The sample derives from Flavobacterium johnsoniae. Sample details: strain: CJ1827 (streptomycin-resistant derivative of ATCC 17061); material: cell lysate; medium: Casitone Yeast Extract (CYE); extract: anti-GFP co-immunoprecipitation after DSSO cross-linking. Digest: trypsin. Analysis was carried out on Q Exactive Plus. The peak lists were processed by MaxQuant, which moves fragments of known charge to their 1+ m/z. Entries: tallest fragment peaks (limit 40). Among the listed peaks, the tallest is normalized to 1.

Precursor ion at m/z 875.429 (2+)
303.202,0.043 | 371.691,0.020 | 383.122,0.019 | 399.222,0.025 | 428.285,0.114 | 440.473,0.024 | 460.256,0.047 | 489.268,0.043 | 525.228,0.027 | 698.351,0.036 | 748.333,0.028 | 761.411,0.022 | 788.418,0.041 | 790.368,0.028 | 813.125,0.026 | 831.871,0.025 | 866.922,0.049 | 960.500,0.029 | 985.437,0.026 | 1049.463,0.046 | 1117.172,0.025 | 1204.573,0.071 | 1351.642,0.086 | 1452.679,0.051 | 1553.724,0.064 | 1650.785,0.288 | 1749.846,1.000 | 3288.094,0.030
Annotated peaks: 303.202 y3 +VGK | 489.268 y5 +GE | 788.418 y8 +ALD | 960.500 y10 +TA | 1204.573 y12 +DE | 1351.642 y13 +F | 1452.679 y14 +T | 1553.724 y15 +T | 1650.785 y16 +P | 399.222 b4 | 790.368 b7 +FDE | 866.922 p-NH3++ | 1749.846 p
Proposed sequence: VPTTFDETAALDGEVGK
Probability correct: 99%
Chemical formula: C76H120N18O29 | Matched intensity: 78% | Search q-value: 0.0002 | Source protein: Candidate alpha-glycosidase Glycoside hydrolase family 97 (Fjoh_4959, A5FA11) | Residues: 559-575 | Order not fixed by the main ion series: D6-E7, T8-A9, A10-D12, G13-E14, V15-K17